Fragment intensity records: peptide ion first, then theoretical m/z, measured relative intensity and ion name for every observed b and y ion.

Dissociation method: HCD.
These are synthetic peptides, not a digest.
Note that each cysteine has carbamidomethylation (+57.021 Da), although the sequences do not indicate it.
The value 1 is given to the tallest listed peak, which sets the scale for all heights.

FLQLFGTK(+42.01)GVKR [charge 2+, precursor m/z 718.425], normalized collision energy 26
175.119 [0.140] = y1
261.160 [0.210] = b2
303.214 [0.070] = y2
389.218 [0.670] = b3
459.304 [0.120] = y4
467.777 [0.050] = y8++
502.302 [0.220] = b4
524.319 [0.090] = y9++
588.348 [0.780] = y10++
629.409 [0.090] = y5
644.890 [0.210] = y11++
649.371 [0.080] = b5
706.392 [0.020] = b6
730.457 [0.110] = y6
787.478 [0.880] = y7
934.547 [1.000] = y8
977.545 [0.020] = b8
1047.631 [0.640] = y9
1133.635 [0.030] = b10
1175.690 [0.260] = y10
1261.730 [0.010] = b11

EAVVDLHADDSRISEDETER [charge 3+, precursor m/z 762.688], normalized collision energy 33
175.119 [0.160] = y1
201.087 [0.510] = b2
300.155 [0.310] = b3
399.224 [0.030] = b4
405.209 [0.070] = y3
514.251 [0.050] = b5
534.252 [0.230] = y4
567.773 [0.010] = y9++
611.289 [1.000] = y10++
627.335 [0.020] = b6
649.279 [0.070] = y5
668.802 [0.190] = y11++
726.316 [0.130] = y12++
761.834 [0.530] = y13++
764.394 [0.030] = b7
778.321 [0.020] = y6
830.364 [0.680] = y14++
835.431 [0.010] = b8
865.353 [0.080] = y7
876.905 [0.010] = b16++
886.906 [0.470] = y15++
944.419 [0.730] = y16++
950.458 [0.020] = b9
978.437 [0.060] = y8
993.954 [0.540] = y17++
1043.488 [0.130] = y18++
1065.485 [0.070] = b10
1079.006 [0.020] = y19++
1221.571 [0.030] = y10

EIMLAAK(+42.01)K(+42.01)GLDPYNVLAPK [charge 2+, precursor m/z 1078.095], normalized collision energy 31
147.113 [0.140] = y1
243.134 [0.490] = b2
244.166 [0.950] = y2
315.203 [0.420] = y3
374.174 [0.440] = b3
428.287 [0.250] = y4
487.258 [0.170] = b4
527.355 [0.100] = y5
558.296 [0.210] = b5
629.333 [0.160] = b6
641.398 [0.070] = y6
763.932 [0.030] = y13++
799.438 [0.170] = b7
804.461 [0.020] = y7
901.514 [1.000] = y8
969.544 [0.110] = b8
1016.541 [0.300] = y9
1026.565 [0.070] = b9
1129.625 [0.100] = y10
1186.647 [0.700] = y11
1356.752 [0.300] = y12
1526.858 [0.130] = y13
1597.895 [0.130] = y14
1668.932 [0.080] = y15

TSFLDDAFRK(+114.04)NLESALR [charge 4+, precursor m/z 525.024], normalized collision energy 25
175.119 [0.030] = y1
189.087 [0.440] = b2
223.640 [0.010] = y4++
288.203 [0.020] = y2
336.155 [0.040] = b3
344.703 [0.020] = y6++
359.240 [0.040] = y3
446.272 [0.430] = y4
449.239 [0.020] = b4
473.600 [0.040] = y11+++
511.943 [0.040] = y12+++
550.285 [0.140] = y13+++
551.274 [0.040] = b13+++
575.315 [0.350] = y5
587.980 [0.440] = y14+++
600.844 [0.080] = y9++
637.002 [1.000] = y15+++
666.013 [0.270] = y16+++
674.378 [0.160] = y10++
679.293 [0.020] = b6
688.399 [0.070] = y6
709.897 [0.110] = y11++
767.410 [0.160] = y12++
802.442 [0.030] = y7
824.924 [0.750] = y13++
881.466 [0.250] = y14++

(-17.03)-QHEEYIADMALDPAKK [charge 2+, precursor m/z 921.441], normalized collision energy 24
147.113 [0.030] = y1
249.098 [0.110] = b2
275.208 [0.060] = y2
378.141 [0.190] = b3
443.298 [1.000] = y4
507.183 [0.420] = b4
558.325 [0.150] = y5
670.247 [0.610] = b5
671.409 [0.080] = y6
732.874 [0.040] = y13++
742.446 [0.150] = y7
783.331 [0.330] = b6
784.340 [0.070] = b14++
797.395 [0.100] = y14++
854.368 [0.170] = b7
873.486 [0.270] = y8
969.395 [0.280] = b8
988.513 [0.250] = y9
1059.550 [0.580] = y10
1100.435 [0.090] = b9
1171.472 [0.160] = b10
1172.634 [0.280] = y11
1284.557 [0.080] = b11
1335.698 [0.170] = y12
1399.583 [0.430] = b12
1464.740 [0.080] = y13
1567.673 [0.020] = b14
1593.783 [0.040] = y14

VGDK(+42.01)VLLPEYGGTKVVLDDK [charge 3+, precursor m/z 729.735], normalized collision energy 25
147.113 [0.030] = y1
157.097 [0.020] = b2
262.140 [0.150] = y2
272.124 [0.030] = b3
377.167 [0.020] = y3
442.230 [0.260] = b4
490.251 [0.020] = y4
516.290 [0.020] = y10++
541.298 [0.210] = b5
589.319 [0.020] = y5
597.822 [0.080] = y11++
654.382 [0.130] = b6
662.343 [0.020] = y12++
688.388 [0.020] = y6
710.870 [1.000] = y13++
767.412 [0.420] = y14++
816.483 [0.010] = y7
823.954 [0.710] = y15++
873.488 [0.370] = y16++
958.541 [0.050] = y17++
963.533 [0.030] = b18++
974.552 [0.010] = y9
993.562 [0.020] = b9
1016.054 [0.030] = y18++
1031.573 [0.040] = y10
1044.565 [0.100] = y19++
1194.636 [0.030] = y11
1323.679 [0.010] = y12
1420.732 [0.070] = y13

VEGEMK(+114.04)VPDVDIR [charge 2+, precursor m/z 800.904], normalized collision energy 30
175.119 [0.040] = y1
229.118 [0.100] = b2
286.140 [0.050] = b3
288.203 [0.410] = y2
403.230 [0.040] = y3
415.182 [0.080] = b4
502.298 [0.130] = y4
528.296 [0.020] = y8++
546.223 [0.030] = b5
593.816 [0.060] = y9++
617.325 [0.030] = y5
686.848 [0.040] = y11++
714.378 [1.000] = y6
751.369 [0.020] = y12++
788.361 [0.130] = b6
813.446 [0.400] = y7
887.429 [0.140] = b7
1055.584 [0.190] = y8
1186.625 [0.130] = y9
1315.667 [0.010] = y10
1372.689 [0.070] = y11

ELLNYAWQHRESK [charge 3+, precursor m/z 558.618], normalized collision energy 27
147.113 [0.020] = y1
234.145 [0.050] = y2
243.134 [0.120] = b2
328.677 [0.020] = y5++
392.707 [0.020] = y6++
485.746 [0.160] = y7++
519.289 [0.020] = y4
521.265 [0.400] = y8++
602.797 [0.570] = y9++
656.347 [0.050] = y5
659.818 [1.000] = y10++
716.360 [0.770] = y11++
772.902 [0.040] = y12++
784.406 [0.030] = y6
970.485 [0.030] = y7
1041.522 [0.020] = y8

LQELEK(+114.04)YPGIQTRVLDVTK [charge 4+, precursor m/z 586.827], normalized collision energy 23
242.150 [0.100] = b2
347.229 [0.020] = y3
371.193 [0.040] = b3
428.232 [0.020] = b6++
442.930 [0.240] = y12+++
484.277 [0.030] = b4
497.284 [0.030] = y13+++
509.764 [0.050] = b7++
530.311 [0.010] = y9++
577.997 [0.030] = y14+++
613.319 [0.070] = b5
615.364 [0.070] = y11++
621.011 [0.030] = y15+++
658.705 [0.040] = y16+++
663.891 [1.000] = y12++
701.720 [0.140] = y17+++
744.406 [0.040] = y18+++
745.422 [0.110] = y13++
855.457 [0.040] = b6
866.491 [0.010] = y14++
1018.520 [0.050] = b7

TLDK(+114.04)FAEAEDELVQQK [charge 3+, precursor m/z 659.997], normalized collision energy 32
147.113 [0.270] = y1
215.139 [0.570] = b2
275.171 [0.390] = y2
330.166 [0.130] = b3
403.230 [0.650] = y3
460.230 [0.040] = b7++
502.298 [0.920] = y4
572.304 [0.130] = b4
615.382 [0.800] = y5
719.372 [0.200] = b5
744.425 [0.440] = y6
790.409 [0.270] = b6
824.912 [0.060] = y13++
859.452 [1.000] = y7
919.452 [0.240] = b7
988.495 [0.560] = y8
990.489 [0.180] = b8
1059.532 [0.510] = y9
1188.574 [0.230] = y10
1234.559 [0.040] = b10
1259.611 [0.260] = y11
1363.601 [0.090] = b11
1406.680 [0.180] = y12

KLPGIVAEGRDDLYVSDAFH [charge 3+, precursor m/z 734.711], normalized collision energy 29
156.077 [0.720] = y1
242.186 [0.210] = b2
303.145 [0.160] = y2
339.239 [0.040] = b3
374.182 [0.090] = y3
489.209 [0.030] = y4
576.241 [0.130] = y5
626.338 [0.020] = b12++
675.310 [0.050] = y6
697.820 [0.090] = y12++
762.342 [0.050] = y13++
764.412 [0.020] = b14++
797.860 [0.190] = y14++
838.373 [0.050] = y7
847.394 [0.250] = y15++
903.936 [0.070] = y16++
914.976 [0.030] = b17++
932.447 [0.170] = y17++
950.494 [0.040] = b18++
951.457 [0.030] = y8
980.974 [1.000] = y18++
1024.028 [0.030] = b19++
1037.516 [0.070] = y19++

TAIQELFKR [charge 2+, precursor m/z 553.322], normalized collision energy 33
173.092 [0.470] = b2
175.119 [0.210] = y1
286.176 [0.100] = b3
303.214 [0.080] = y2
410.737 [0.130] = y6++
414.235 [0.030] = b4
450.282 [0.180] = y3
467.279 [0.400] = y7++
502.798 [0.150] = y8++
543.277 [0.030] = b5
563.366 [0.290] = y4
692.409 [0.620] = y5
803.430 [0.190] = b7
820.468 [1.000] = y6
933.552 [0.380] = y7
1004.589 [0.030] = y8

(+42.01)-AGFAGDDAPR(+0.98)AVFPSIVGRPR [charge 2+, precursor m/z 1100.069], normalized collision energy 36
175.119 [0.110] = y1
272.172 [0.420] = y2
318.145 [0.820] = b3
389.182 [0.620] = b4
485.294 [0.080] = y4
599.856 [0.230] = y11++
676.257 [0.080] = b7
726.925 [0.280] = y13++
762.444 [1.000] = y14++
819.957 [0.280] = y15++
881.532 [0.650] = y8
1028.600 [0.350] = y9
1127.668 [0.120] = y10
1198.705 [0.360] = y11